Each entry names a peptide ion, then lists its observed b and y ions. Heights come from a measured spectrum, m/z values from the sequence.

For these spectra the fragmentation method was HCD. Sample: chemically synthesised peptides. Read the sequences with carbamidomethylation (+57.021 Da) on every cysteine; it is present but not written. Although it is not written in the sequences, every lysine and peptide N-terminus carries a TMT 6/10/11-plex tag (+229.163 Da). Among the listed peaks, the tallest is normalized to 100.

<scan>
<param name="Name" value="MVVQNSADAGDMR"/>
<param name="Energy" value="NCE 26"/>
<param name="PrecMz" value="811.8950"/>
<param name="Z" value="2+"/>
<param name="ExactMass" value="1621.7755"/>
<moz>175.119 306.159 361.211 460.279 549.245 559.348 687.406 801.449 822.341 888.481 936.384 959.518 1064.443 1074.545 1145.582 1163.511 1262.579 1317.631</moz>
<intensity>5 83 11 12 51 16 9 7 5 4 7 6 14 57 4 15 15 100</intensity>
<ann>"y1" "y2" "b1" "b2" "y5" "b3" "b4" "b5" "y8" "b6" "y9" "b7" "y10" "b8" "b9" "y11" "y12" "b11"</ann>
</scan>

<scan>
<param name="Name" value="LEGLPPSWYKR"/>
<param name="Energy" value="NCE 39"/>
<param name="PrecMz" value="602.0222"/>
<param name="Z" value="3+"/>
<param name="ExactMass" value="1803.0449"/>
<moz>175.119 266.692 343.254 348.224 441.263 472.297 484.779 529.318 532.377 533.306 581.832 638.374 642.402 666.885 695.440 731.406 739.455 815.474 881.519 923.540 968.552 1065.604 1162.657 1332.763</moz>
<intensity>27 2 24 3 5 21 2 57 2 10 89 3 100 20 4 23 2 14 4 6 5 13 29 2</intensity>
<ann>"y1" "y2^2+" "b1" "y3^2+" "y4^2+" "b2" "y5^2+" "b3" "y2" "y6^2+" "y7^2+" "y8^2+" "b4" "y9^2+" "y3" "y10^2+" "b5" "b10^2+" "y4" "b7" "y5" "y6" "y7" "y9"</ann>
</scan>

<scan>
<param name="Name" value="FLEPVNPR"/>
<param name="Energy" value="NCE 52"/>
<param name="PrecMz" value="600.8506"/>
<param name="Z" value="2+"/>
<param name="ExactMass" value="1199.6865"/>
<moz>175.119 272.172 377.239 386.215 485.283 490.323 582.336 619.365 711.378 716.418 815.486 824.462</moz>
<intensity>45 49 100 7 3 64 31 75 2 8 2 2</intensity>
<ann>"y1" "y2" "b1" "y3" "y4" "b2" "y5" "b3" "y6" "b4" "b5" "y7"</ann>
</scan>

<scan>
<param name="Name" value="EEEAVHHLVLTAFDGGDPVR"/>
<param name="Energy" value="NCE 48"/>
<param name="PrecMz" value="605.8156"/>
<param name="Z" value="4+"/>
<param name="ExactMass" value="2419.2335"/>
<moz>175.119 186.124 274.187 359.213 371.240 462.735 486.267 488.255 531.264 543.289 587.806 600.310 617.298 637.341 688.335 715.337 787.404 862.405 924.462</moz>
<intensity>33 3 4 4 100 24 2 7 44 4 20 21 17 7 40 12 57 2 46</intensity>
<ann>"y1" "y3^2+" "y2" "b1" "y3" "b6^2+" "y4" "b2" "b7^2+" "y5" "b8^2+" "y6" "b3" "b9^2+" "b4" "y7" "b5" "y8" "b6"</ann>
</scan>

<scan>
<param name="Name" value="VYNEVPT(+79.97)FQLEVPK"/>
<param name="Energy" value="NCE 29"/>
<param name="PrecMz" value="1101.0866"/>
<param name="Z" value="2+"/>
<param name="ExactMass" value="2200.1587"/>
<moz>329.239 376.276 473.328 492.302 572.397 606.345 701.440 735.387 814.524 834.456 931.509 942.582 1089.651 1367.717 1387.650 1629.776 1728.845</moz>
<intensity>15 6 100 8 14 7 6 28 7 80 2 5 7 9 3 2 3</intensity>
<ann>"b1" "y1" "y2" "b2" "y3" "b3" "y4" "b4" "y5" "b5" "b6" "y6" "y7" "y9" "b9" "b11" "b12"</ann>
</scan>